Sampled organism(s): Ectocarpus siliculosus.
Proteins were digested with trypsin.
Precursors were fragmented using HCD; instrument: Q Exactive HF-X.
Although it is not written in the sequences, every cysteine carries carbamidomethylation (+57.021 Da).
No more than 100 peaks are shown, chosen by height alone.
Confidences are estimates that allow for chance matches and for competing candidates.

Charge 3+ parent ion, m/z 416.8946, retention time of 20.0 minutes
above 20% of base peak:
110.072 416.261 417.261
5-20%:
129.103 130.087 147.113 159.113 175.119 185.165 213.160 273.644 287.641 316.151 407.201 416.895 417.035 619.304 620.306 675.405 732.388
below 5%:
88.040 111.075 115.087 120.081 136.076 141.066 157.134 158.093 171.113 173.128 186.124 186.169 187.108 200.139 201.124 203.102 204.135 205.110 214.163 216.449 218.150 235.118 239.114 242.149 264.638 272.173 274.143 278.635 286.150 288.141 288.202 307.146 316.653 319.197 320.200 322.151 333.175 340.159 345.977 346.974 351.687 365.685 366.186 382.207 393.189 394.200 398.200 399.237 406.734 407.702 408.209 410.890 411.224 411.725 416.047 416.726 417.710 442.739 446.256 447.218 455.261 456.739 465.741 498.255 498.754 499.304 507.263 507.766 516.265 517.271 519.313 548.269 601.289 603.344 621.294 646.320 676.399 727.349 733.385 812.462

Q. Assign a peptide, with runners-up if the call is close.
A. HTTPHGVTVTAK
Reliability: high, 99%

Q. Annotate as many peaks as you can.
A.
110.072  immonium H
111.075  immonium H 13C
129.103  y1-H2O
130.087  y1-NH3
147.113  y1
200.139  y2-H2O
201.124  y2-NH3
203.102  int TT
218.150  y2
235.118  int PH
239.114  b2
278.635  b5-H2O^2+
287.641  b5^2+
288.141  b5^2+ 13C
307.146  b6-H2O^2+
316.151  b6^2+
316.653  b6^2+ 13C
319.197  y3
320.200  y3 13C
322.151  b3-H2O
340.159  b3
365.685  b7^2+
366.186  b7^2+ 13C
393.189  int TPHG
406.734  y8^2+
407.201  b8-H2O^2+
407.702  b8-H2O^2+ 13C
410.890  precursor-H2O^3+
411.224  precursor-H2O^3+ 13C
416.895  precursor^3+
446.256  y9-H2O^2+
455.261  y9^2+
456.739  b9-H2O^2+
465.741  b9^2+
507.263  b10-H2O^2+
507.766  b10-H2O^2+ 13C
516.265  b10^2+
519.313  y5
675.405  y7
812.462  y8